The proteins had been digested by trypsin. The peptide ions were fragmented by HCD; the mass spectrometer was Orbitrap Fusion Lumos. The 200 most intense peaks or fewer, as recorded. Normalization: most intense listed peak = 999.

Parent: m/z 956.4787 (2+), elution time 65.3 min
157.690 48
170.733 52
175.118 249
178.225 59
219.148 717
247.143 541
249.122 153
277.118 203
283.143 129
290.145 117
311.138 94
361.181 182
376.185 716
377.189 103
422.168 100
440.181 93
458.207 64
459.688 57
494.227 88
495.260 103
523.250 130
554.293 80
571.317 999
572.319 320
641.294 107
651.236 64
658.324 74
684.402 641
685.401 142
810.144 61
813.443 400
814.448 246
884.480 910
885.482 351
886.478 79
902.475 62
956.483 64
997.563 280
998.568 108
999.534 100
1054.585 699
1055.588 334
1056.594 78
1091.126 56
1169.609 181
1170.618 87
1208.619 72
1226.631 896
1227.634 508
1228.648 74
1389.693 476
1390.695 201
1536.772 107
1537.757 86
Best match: FVEFYGDGLAELPLADR
Certainty: confident, 99%
Calculated mass: 1910.9414 Da
Precursor error: +0.7 ppm
Backbone bonds with an ion: 14 of 16
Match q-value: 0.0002
Precursor neutral mass: 1910.943 Da
Order not fixed by the main ion series: F1-V2, P13-L14
Assignments:
y1	175.118
a2	219.148
b2	247.143
internal EF-CO	249.122
internal EF	277.118
internal FY-CO	283.143
y2	290.145
internal FY	311.138
y3	361.181
b3	376.185
b3 13C	377.189
internal EFY-H2O	422.168
internal EFY	440.181
a4	495.260
b4	523.250
y5-NH3	554.293
y5	571.317
y5 13C	572.319
y6	684.402
y6 13C	685.401
y7	813.443
y7 13C	814.448
y8	884.480
y8 13C	885.482
y8 13C2	886.478
y9	997.563
y9 13C	998.568
y10	1054.585
y10 13C	1055.588
y10 13C2	1056.594
y11	1169.609
y11 13C	1170.618
y12-H2O	1208.619
y12	1226.631
y12 13C	1227.634
y13	1389.693
y13 13C	1390.695
y14	1536.772